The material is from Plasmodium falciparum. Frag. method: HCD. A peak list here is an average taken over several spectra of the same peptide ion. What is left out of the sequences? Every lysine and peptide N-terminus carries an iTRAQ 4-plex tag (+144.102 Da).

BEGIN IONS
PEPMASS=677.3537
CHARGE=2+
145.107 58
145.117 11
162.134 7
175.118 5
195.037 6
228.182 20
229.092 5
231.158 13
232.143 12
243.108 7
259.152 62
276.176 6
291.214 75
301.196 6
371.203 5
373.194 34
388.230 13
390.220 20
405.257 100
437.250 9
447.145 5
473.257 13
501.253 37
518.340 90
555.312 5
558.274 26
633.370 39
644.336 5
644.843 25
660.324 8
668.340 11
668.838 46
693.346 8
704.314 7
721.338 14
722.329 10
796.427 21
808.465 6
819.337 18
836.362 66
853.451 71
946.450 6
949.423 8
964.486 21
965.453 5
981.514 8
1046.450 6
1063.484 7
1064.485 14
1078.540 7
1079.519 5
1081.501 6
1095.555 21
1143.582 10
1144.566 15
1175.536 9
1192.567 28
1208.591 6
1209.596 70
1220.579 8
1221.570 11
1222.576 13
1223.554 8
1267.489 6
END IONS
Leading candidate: NNQGYDINK (prob. 0.99)
Mods: only the fixed ones | Calculated monoisotopic mass: 1352.6928 Da | Matched intensity: 68% | Cleavages seen: 8 of 8
Labelled peaks:
145.107  whole tag
231.158  a1
243.108  int(NQ)
259.152  b1
291.214  y1
373.194  b2
388.230  y2-NH3
405.257  y2
473.257  a3
501.253  b3
518.340  y3
558.274  b4
633.370  y4
668.340  precursor-H2O^2+
668.838  precursor-NH3^2+
693.346  a5
704.314  b5-NH3
721.338  b5
796.427  y5
819.337  b6-NH3
836.362  b6
853.451  y6
964.486  y7-NH3
981.514  y7
1063.484  b8
1095.555  y8